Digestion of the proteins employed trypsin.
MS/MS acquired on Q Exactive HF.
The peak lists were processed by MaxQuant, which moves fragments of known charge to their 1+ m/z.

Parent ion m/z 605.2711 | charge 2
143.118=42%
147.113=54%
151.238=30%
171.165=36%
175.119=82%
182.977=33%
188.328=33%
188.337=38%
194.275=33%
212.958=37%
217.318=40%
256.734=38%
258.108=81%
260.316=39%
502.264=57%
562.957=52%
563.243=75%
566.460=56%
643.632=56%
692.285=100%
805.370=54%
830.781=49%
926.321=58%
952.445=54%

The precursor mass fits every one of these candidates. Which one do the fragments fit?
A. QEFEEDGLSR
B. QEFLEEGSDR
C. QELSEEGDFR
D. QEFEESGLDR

Answer: B

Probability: 99%
Fragment ions: 692.285 y6, 175.119 y1, 258.108 b2, 563.243 y5, 952.445 y8, 805.370 y7